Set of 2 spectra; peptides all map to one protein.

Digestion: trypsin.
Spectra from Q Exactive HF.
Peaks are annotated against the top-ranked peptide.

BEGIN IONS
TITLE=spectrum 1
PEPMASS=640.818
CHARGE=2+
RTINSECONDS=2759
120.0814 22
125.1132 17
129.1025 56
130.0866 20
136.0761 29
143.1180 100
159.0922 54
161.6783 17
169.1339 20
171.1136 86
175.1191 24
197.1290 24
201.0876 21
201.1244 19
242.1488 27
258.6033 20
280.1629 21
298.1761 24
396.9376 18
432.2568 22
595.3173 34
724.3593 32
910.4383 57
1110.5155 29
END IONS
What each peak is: {"175.1191": "y1 +R", "432.2568": "y4 +GVT", "595.3173": "y5 +Y", "724.3593": "y6 +E", "910.4383": "y7 +W", "1110.5155": "y9 +AE", "171.1136": "b2 +AV", "242.1488": "b3 +A", "143.1180": "a2", "201.0876": "AE internal", "201.1244": "VT internal", "136.0761": "Y immonium", "159.0922": "W immonium"}
Match: AVAEWEYGVTR
Estimated confidence: 99%

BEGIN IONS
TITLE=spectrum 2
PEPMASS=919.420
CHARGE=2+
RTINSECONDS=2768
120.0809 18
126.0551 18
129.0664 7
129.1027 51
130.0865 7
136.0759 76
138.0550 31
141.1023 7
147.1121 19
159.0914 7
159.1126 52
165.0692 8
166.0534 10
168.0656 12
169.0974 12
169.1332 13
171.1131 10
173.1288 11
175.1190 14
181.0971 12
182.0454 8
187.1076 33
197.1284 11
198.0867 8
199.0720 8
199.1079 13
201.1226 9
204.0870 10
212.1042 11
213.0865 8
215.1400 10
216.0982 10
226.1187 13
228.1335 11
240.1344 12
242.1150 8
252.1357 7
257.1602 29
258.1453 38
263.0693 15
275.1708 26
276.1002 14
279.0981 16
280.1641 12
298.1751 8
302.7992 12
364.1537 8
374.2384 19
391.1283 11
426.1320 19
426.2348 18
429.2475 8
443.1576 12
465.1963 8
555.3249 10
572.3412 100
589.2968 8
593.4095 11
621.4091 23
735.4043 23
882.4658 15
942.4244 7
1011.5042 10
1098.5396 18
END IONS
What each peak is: {"147.1121": "y1 +K", "275.1708": "y2 +Q", "374.2384": "y3 +V", "572.3412": "y5 +PT", "735.4043": "y6 +Y", "882.4658": "y7 +F", "1011.5042": "y8 +E", "1098.5396": "y9 +S", "187.1076": "b2 +SV", "465.1963": "b4 +YD", "129.1027": "y1-H2O", "130.0865": "y1-NH3", "257.1602": "y2-H2O", "258.1453": "y2-NH3", "169.0974": "b2-H2O", "159.1126": "a2", "171.1131": "PT-CO internal", "173.1288": "TV-CO internal", "181.0971": "PT-H2O internal", "198.0867": "QS-H2O internal", "199.1079": "PT internal", "201.1226": "TV internal", "216.0982": "QS internal", "228.1335": "VQ internal", "263.0693": "DM[Oxidation] internal", "276.1002": "M[Oxidation]Q internal", "279.0981": "YD internal", "280.1641": "PTV-H2O internal", "298.1751": "PTV internal", "391.1283": "DM[Oxidation]Q internal", "426.1320": "YDM[Oxidation] internal", "426.2348": "PTVQ internal", "120.0809": "F immonium", "136.0759": "Y immonium"}
Match: SVYDM[Oxidation]QSEFYPTVQK
Estimated confidence: 99%

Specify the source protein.
Glutaminase GtaA (ALT_2056, A0AAN6BLF8, Aspergillus lentulus).

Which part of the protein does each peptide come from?
AVAEWEYGVTR (171-181), SVYDMQSEFYPTVQK (592-606).

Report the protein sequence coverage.
The peptides cover 26 of the 691 residues, i.e. 4%.